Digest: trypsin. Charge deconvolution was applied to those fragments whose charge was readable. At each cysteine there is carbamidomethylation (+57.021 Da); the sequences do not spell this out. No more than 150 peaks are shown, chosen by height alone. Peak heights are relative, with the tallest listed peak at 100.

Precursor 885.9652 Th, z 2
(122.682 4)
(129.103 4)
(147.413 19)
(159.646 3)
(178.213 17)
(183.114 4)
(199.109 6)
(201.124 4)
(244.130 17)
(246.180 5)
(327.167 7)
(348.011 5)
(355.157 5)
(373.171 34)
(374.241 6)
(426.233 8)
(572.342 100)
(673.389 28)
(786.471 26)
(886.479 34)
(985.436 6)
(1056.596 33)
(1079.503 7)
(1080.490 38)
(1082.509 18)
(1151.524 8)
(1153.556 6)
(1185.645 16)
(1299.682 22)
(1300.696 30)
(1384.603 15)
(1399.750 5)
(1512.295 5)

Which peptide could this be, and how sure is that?
SGVEVNEGNVLTPTQVK (0.99)

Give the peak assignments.
572.342 → y5+
373.171 → b4+
1056.596 → y10+
1300.696 → y12+ iso1
673.389 → y6+
786.471 → y7+
1299.682 → y12+
244.130 → b3+
1185.645 → y11+
426.233 → internal-PTQV
327.167 → internal-PTQ
374.241 → y3+
199.109 → internal-TP
246.180 → y2+
355.157 → b4-H2O+
129.103 → y1-H2O+

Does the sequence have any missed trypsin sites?
It has none.

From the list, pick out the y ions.
y2, y3, y5, y6, y7, y10, y11 and y12.